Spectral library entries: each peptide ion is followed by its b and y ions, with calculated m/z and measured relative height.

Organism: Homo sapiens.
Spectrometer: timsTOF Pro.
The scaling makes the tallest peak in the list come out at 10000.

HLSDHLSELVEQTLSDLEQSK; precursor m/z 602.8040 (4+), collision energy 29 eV
* 251.150,9326 "b2"
* 295.638,5562 "b5^2"
* 352.180,1180 "b6^2"
* 362.203,6631 "y3"
* 395.696,9043 "b7^2"
* 453.209,5171 "b4"
* 460.217,6685 "b8^2"
* 460.240,7642 "y8^2"
* 491.246,4102 "y4"
* 516.759,6294 "b9^2"
* 566.293,7080 "b10^2"
* 590.268,6572 "b5"
* 604.330,8369 "y5"
* 630.815,10000 "b11^2"
* 639.315,6069 "y11^2"
* 694.844,7866 "b12^2"
* 703.352,1349 "b6"
* 719.357,5732 "y6"
* 745.368,3989 "b13^2"
* 806.389,8315 "y7"
* 919.427,4438 "b8"
* 919.473,2866 "y8"
* 1020.521,1517 "y9"
* 1032.511,3372 "b9"
* 1148.579,2191 "y10"
* 1260.622,1180 "b11"

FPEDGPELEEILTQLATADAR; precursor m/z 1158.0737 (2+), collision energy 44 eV
* 432.220,10000 "y4"
* 489.198,5249 "b4"
* 533.268,6582 "y5"
* 604.305,6333 "y6"
* 772.315,750 "b7"

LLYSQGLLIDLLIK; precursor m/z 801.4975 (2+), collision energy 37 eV
* 227.175,5000 "b2"
* 373.281,10000 "y3"
* 390.239,7207 "b3"
* 477.271,4412 "b4"
* 601.392,5933 "y5"
* 605.329,2893 "b5"
* 662.351,3530 "b6"
* 714.476,441 "y6"
* 775.435,2942 "b7"
* 827.560,4558 "y7"
* 888.519,2206 "b8"
* 940.644,3579 "y8"
* 997.666,1177 "y9"
* 1001.603,2108 "b9"
* 1212.756,980 "y11"
* 1375.820,3970 "y12"

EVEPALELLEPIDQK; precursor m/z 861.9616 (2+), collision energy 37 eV
* 229.118,2333 "b2"
* 275.171,1958 "y2"
* 358.161,4209 "b3"
* 390.198,2854 "y3"
* 455.214,2146 "b4"
* 503.282,3416 "y4"
* 526.251,2458 "b5"
* 600.335,10000 "y5"
* 639.335,1750 "b6"
* 729.378,7686 "y6"
* 768.377,2646 "b7"
* 842.462,1500 "y7"
* 881.461,1854 "b8"
* 955.546,1562 "y8"
* 994.546,188 "b9"
* 1084.589,3521 "y9"
* 1123.588,2042 "b10"
* 1197.672,1666 "y10"
* 1268.710,1229 "y11"
* 1365.762,729 "y12"
* 1448.752,1104 "b13"
* 1494.805,1208 "y13"

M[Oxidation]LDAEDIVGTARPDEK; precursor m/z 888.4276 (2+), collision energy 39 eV
* 261.127,4121 "b2"
* 276.155,4077 "y2"
* 376.154,4548 "b3"
* 391.182,3777 "y3"
* 447.191,6738 "b4"
* 488.235,3906 "y4"
* 576.233,2231 "b5"
* 644.336,4678 "y5"
* 691.260,6567 "b6"
* 715.373,1331 "y6"
* 804.344,3047 "b7"
* 816.421,3347 "y7"
* 873.442,6826 "y8"
* 903.413,858 "b8"
* 960.434,3691 "b9"
* 972.511,10000 "y9"
* 1085.595,2832 "y10"
* 1200.622,4722 "y11"
* 1288.620,944 "b12"
* 1329.664,2532 "y12"
* 1400.702,429 "y13"
* 1500.700,3477 "b14"

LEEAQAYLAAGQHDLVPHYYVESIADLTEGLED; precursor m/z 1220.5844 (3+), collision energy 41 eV
* 263.087,5981 "y2"
* 562.235,6543 "y5"
* 663.283,10000 "y6"
* 776.367,1869 "y7"
* 891.394,7568 "y8"
* 962.431,1963 "y9"
* 1428.190,6914 "y26^2"

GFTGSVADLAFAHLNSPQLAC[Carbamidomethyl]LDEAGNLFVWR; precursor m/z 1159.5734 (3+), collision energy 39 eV
* 361.198,1620 "y2"
* 607.335,10000 "y4"
* 620.304,4436 "b7"
* 794.891,7183 "b16^2"
* 834.462,3804 "y6"
* 848.415,6270 "b9"
* 891.484,5142 "y7"
* 944.972,5562 "y16^2"
* 962.521,5068 "y8"
* 963.989,2113 "b19^2"
* 988.488,2534 "y17^2"
* 1066.520,1409 "b11"
* 1091.563,6128 "y9"
* 1170.581,4226 "y20^2"
* 1206.590,4929 "y10"
* 1258.100,5000 "b24^2"

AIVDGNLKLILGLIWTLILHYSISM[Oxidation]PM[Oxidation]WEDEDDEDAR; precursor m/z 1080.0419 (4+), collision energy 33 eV
* 660.916,6362 "b13^2"
* 683.372,7192 "b7"
* 717.458,7354 "b14^2"
* 762.283,10000 "y12^2"
* 835.801,7437 "y13^2"
* 861.022,6362 "b16^2"
* 879.317,8677 "y14^2"
* 917.564,6777 "b17^2"
* 979.375,5952 "y16^2"
* 1030.648,4958 "b19^2"
* 1037.635,4297 "b10"
* 1093.392,2561 "y9"
* 1242.520,6279 "y20^2"
* 1280.767,4875 "b23^2"
* 1324.283,3306 "b24^2"

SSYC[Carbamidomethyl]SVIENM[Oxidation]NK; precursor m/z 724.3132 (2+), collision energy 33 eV
* 261.156,4092 "y2"
* 338.135,3352 "b3"
* 498.165,4260 "b4"
* 522.234,7954 "y4"
* 651.277,4092 "y5"
* 684.266,4602 "b6"
* 764.361,4885 "y6"
* 797.350,2556 "b7"
* 863.429,5513 "y7"
* 950.461,10000 "y8"
* 1110.492,3921 "y9"

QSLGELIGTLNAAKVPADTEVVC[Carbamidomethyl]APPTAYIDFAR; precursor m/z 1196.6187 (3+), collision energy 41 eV
* 393.224,5210 "y3"
* 575.798,7031 "y10^2"
* 621.336,5879 "y5"
* 628.330,6426 "b6"
* 691.332,7817 "y12^2"
* 740.866,5093 "y13^2"
* 741.414,2061 "b7"
* 748.428,5518 "b15^2"
* 790.401,5273 "y14^2"
* 855.436,5635 "y7"
* 899.483,4546 "b9"
* 940.510,4971 "b19^2"
* 1047.004,5698 "y19^2"
* 1054.565,9819 "b21^2"
* 1104.099,5454 "b22^2"
* 1150.589,5029 "y10"
* 1197.647,10000 "b12"
* 1219.633,6606 "b24^2"
* 1221.626,4182 "y11"
* 1480.763,6060 "y28^2"

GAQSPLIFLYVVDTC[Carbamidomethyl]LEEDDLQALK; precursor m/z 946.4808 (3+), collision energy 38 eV
* 667.377,10000 "b7"
* 687.404,4556 "y6"
* 814.446,4888 "b8"
* 931.473,7109 "y8"
* 1060.516,5332 "y9"
* 1333.630,4111 "y11"

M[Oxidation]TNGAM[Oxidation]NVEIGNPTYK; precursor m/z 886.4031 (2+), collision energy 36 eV
* 420.155,7925 "b4"
* 491.192,7075 "b5"
* 508.277,6133 "y4"
* 638.227,10000 "b6"
* 679.341,3679 "y6"
* 792.425,849 "y7"
* 851.339,3774 "b8"
* 980.381,5190 "b9"
* 1093.465,1792 "b10"